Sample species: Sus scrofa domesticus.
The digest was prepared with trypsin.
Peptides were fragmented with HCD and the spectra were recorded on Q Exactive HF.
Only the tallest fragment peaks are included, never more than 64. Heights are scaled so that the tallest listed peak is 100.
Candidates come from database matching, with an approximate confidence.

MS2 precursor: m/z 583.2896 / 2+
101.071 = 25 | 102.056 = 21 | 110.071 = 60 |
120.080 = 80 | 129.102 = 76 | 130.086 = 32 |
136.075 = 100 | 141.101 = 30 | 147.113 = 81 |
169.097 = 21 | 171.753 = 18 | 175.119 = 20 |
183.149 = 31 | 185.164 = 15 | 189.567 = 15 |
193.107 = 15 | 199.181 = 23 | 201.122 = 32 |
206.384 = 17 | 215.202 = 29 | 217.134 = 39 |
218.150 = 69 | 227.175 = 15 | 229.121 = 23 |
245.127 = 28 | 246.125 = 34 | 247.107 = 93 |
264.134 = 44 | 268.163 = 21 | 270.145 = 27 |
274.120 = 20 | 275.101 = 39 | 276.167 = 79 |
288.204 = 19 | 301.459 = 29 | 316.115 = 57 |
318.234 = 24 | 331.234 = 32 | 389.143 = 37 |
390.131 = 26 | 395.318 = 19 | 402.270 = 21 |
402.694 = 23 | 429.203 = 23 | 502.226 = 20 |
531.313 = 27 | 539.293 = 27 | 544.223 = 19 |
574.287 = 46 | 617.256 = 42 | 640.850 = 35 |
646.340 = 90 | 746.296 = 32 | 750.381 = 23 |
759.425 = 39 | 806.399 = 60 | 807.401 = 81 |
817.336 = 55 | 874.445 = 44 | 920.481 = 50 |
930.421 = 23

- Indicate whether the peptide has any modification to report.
  The answer is no.

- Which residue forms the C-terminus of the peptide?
  Lysine (K).

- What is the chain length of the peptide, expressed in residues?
  A total of 10 residues.

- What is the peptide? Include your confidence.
  1) QYDIDEALAK, probability 99%

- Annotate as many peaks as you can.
  y1 147.11
y2 218.15
y3 331.23
y4 402.27
y5 531.31
y6 646.34
y7 759.43
y8 874.45
y1-H2O 129.10
y1-NH3 130.09
y2-NH3 201.12
b2-H2O 274.12
b2-NH3 275.10
b3-H2O 389.14
b3-NH3 390.13
b4-H2O 502.23
b5-H2O 617.26
b6-H2O 746.30
b7-H2O 817.34
b8-H2O 930.42
a1 101.07
a2 264.13
p-H2O++ 574.29
internal DEA 316.12
immonium E 102.06
immonium Y 136.08

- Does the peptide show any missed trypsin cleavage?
  No.

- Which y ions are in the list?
  y1, y2, y3, y4, y5, y6, y7 and y8.

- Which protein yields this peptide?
  Plectin (A0A8D0NHE9), residues 4961 to 4970 (shared; other genes: 29).

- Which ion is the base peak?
  m/z 136.075, ion immonium Y, the immonium ion of tyrosine.